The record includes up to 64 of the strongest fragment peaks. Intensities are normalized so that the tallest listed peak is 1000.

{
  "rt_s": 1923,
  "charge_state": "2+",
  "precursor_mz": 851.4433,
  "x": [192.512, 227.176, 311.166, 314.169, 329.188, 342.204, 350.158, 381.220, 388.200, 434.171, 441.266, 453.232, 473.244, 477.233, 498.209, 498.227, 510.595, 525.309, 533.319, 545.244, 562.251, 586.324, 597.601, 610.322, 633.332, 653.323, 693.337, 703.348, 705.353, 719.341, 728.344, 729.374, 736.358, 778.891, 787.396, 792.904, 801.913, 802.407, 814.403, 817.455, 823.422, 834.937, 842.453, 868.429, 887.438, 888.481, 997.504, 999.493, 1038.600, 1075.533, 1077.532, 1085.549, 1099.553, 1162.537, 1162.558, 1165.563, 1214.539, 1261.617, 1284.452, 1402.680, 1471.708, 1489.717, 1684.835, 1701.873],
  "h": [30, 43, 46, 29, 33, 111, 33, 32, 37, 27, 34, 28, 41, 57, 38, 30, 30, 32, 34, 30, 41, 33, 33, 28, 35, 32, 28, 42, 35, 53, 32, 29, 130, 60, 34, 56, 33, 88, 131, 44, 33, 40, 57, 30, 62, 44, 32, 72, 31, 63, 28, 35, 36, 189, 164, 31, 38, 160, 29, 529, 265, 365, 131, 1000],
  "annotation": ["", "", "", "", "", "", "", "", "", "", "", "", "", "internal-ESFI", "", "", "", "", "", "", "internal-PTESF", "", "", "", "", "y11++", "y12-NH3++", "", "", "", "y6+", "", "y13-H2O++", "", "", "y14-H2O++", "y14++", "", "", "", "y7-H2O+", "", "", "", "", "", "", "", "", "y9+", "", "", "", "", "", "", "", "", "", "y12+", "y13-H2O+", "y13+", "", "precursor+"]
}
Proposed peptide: VLSPTESFIHSLDEK, 0.90
Calculated monoisotopic mass: 1700.8621 Da | Mass error: +5.8 ppm | Matched intensity: 51% | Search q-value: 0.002 | Measured neutral mass: 1700.872 Da

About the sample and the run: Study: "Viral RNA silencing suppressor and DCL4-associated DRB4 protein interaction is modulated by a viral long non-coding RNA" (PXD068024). Species: Nicotiana benthamiana. Sample details: material: leaf; treatment: TurboID-EYFP-p14 (bait); extract: streptavidin enrichment of biotinylated proteins; dose: 200 µM biotin; time: 40 h post-infiltration plus 6 h biotin; method: timsTOF Pro 2, DDA. Protein cleavage by trypsin.